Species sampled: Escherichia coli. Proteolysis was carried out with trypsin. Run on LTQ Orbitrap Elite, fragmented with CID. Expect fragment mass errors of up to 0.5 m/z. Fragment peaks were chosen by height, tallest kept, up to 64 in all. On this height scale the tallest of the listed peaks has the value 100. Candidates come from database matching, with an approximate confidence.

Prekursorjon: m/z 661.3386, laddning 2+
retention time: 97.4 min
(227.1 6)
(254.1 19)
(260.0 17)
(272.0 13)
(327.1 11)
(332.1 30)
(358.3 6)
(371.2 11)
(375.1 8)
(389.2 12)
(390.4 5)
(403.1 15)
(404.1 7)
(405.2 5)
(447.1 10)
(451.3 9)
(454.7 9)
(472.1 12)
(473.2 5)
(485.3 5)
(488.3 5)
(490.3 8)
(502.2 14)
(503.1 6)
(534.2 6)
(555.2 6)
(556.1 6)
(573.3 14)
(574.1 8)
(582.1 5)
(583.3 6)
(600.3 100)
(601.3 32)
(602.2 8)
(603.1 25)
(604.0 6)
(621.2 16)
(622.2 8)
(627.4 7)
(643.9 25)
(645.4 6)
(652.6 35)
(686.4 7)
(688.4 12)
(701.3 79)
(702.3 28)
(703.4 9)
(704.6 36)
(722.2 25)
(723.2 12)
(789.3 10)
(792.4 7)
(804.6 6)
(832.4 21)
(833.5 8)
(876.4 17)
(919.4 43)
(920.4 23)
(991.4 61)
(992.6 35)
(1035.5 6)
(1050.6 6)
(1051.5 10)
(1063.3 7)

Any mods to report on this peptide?
None.

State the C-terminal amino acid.
Arginine, symbol R.

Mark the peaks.
b3-H2O	254.1
b3 or y2-NH3	272.0
a4	375.1
b4	403.1
y4-H2O	485.3
b5	490.3
y5-NH3	583.3
y5	600.3
y5 M+1	601.3
b6-H2O	603.1
b6-H2O M+1	604.0
b6	621.2
b6 M+1	622.2
parent-H2O++	652.6
y6	701.3
y6 M+1	702.3
b7	722.2
b7 M+1	723.2
y7	832.4
y7 M+1	833.5
y8	919.4

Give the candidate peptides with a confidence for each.
ASLMSMTPTLNR - confident

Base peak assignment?
m/z: 600.3 | Ion: y5 | Description: the last 5 residues (PTLNR), charge 1+

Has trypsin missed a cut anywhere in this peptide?
Missed cleavages: none.

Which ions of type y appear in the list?
y5, y6, y7 and y8.